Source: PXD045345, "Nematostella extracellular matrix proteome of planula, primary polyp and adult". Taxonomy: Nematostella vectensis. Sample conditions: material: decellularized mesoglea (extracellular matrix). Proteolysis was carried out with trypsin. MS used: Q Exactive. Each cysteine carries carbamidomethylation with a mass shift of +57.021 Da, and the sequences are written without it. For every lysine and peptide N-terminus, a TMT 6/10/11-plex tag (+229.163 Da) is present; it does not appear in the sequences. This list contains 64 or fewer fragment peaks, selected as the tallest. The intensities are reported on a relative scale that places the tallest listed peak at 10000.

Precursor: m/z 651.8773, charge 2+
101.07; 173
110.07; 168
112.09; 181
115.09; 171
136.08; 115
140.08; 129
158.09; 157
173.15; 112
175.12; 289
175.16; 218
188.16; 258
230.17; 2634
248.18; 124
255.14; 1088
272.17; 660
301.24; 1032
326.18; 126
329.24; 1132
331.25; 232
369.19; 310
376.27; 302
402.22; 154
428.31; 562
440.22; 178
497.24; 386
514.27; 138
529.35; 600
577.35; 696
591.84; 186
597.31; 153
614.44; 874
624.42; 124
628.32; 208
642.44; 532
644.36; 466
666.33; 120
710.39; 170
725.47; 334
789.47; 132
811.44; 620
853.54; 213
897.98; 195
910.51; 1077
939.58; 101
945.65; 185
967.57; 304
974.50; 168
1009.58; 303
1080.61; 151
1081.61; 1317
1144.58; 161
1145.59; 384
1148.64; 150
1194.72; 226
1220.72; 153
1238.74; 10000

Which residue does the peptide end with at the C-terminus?
Arginine (R)

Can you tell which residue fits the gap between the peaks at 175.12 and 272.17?
The difference is 97.05, which corresponds to proline (P), residue mass 97.05.

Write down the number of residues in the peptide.
Peptide length = 9 residues.

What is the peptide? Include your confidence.
VVTIM[+15.9949]QNPR - fairly high, 90%

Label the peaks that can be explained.
101.07	Q immonium
112.09	R-NH3 immonium
158.09	y1-NH3
175.12	y1
230.17	intact tag
255.14	y2-NH3
272.17	y2
301.24	a1
329.24	b1
369.19	y3-NH3
428.31	b2
497.24	y4-NH3
514.27	y4
529.35	b3
597.31	y5-CH4SO
614.44	a4
624.42	b4-H2O
642.44	b4
710.39	y6-CH4SO
725.47	b5-CH4SO
789.47	b5
811.44	y7-CH4SO
853.54	b6-CH4SO
910.51	y8-CH4SO
967.57	b7-CH4SO
974.50	y8

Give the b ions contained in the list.
b1, b2, b3, b4 and b5.